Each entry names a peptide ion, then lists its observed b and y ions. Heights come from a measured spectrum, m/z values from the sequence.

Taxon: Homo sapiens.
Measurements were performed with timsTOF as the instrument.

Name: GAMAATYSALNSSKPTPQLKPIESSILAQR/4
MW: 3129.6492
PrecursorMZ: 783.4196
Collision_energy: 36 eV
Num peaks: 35
260.11 98 b3
331.14 100 b4
374.21 28 y3
402.18 34 b5
487.30 26 y4
503.23 79 b6
557.32 48 y10^2
600.38 27 y5
621.36 53 y11^2
666.29 18 b7
677.91 29 y12^2
687.41 80 y6
753.32 24 b8
774.45 64 y7
790.46 55 y14^2
824.36 22 b9
889.51 54 y16^2
903.49 22 y8
937.44 22 b10
953.56 18 y17^2
997.08 18 y18^2
1040.59 48 y19^2
1058.05 32 b21^2
1097.61 68 y20^2
1113.63 78 y10
1114.59 49 b22^2
1154.16 35 y21^2
1189.67 30 y22^2
1225.55 32 b13
1233.19 49 y23^2
1241.72 32 y11
1266.14 25 b25^2
1314.72 28 y24^2
1322.69 38 b26^2
1354.81 25 y12

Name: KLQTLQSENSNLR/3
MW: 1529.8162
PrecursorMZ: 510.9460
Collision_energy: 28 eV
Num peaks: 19
242.19 44 b2
245.14 42 y4^2
356.72 43 b6^2
370.24 52 b3
400.24 25 b7^2
402.25 64 y3
410.20 43 y7^2
471.29 32 b4
489.28 29 y4
521.78 53 b9^2
584.38 89 b5
603.32 100 y5
678.86 23 b12^2
712.44 48 b6
732.36 32 y6
799.47 47 b7
819.40 34 y7
928.51 41 b8
947.45 31 y8

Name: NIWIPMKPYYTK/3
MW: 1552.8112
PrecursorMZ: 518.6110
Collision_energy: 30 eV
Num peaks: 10
336.17 38 y5^2
411.22 26 y3
514.27 92 y8^2
570.81 39 y9^2
572.30 35 b9^2
671.34 100 y5
799.43 25 y6
930.48 57 y7
1027.53 78 y8
1140.61 34 y9

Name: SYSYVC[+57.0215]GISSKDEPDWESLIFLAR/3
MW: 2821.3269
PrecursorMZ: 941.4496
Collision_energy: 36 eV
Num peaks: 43
246.16 35 y2
338.13 45 b3
359.24 25 y3
501.20 69 b4
506.31 34 y4
567.82 46 y9^2
600.27 100 b5
619.39 43 y5
673.86 73 y11^2
674.30 44 b12^2
732.48 19 y6
738.82 14 b13^2
760.30 45 b6
787.35 45 b14^2
817.32 13 b7
819.51 27 y7
859.94 31 y14^2
903.46 26 y15^2
930.40 36 b8
937.90 66 b16^2
946.97 39 y16^2
948.55 30 y8
1002.42 31 b17^2
1003.52 19 y17^2
1017.43 49 b9
1032.03 57 y18^2
1045.94 15 b18^2
1102.48 22 b19^2
1104.47 25 b10
1112.04 36 y19^2
1134.63 10 y9
1159.02 31 b20^2
1161.58 24 y20^2
1232.55 20 b21^2
1232.56 40 b11
1249.66 16 y10
1286.62 29 y22^2
1289.10 21 b22^2
1324.61 37 b23^2
1346.71 16 y11
1475.75 28 y12
1476.63 15 b13
1688.71 16 b15

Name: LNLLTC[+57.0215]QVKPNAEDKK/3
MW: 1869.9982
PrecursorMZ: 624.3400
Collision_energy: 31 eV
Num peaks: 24
228.13 34 b2
275.21 41 y2
341.22 35 b3
390.23 31 y3
401.21 51 y7^2
454.30 23 b4
465.26 68 y8^2
555.35 48 b5
578.82 41 y10^2
584.33 35 b10^2
590.31 39 y5
658.84 50 y11^2
704.36 28 y6
709.36 79 y12^2
715.38 19 b6
765.90 81 y13^2
798.91 24 b14^2
801.41 42 y7
822.44 100 y14^2
843.44 40 b7
879.46 40 y15^2
929.51 18 y8
1028.57 25 y9
1596.81 22 b14

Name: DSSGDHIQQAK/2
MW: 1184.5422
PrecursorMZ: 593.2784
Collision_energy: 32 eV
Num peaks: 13
346.21 61 y3
462.15 78 b5
474.27 73 y4
587.35 77 y5
599.21 72 b6
712.29 75 b7
724.41 88 y6
839.44 63 y7
840.35 33 b8
896.46 100 y8
968.41 72 b9
983.49 35 y9
1039.44 61 b10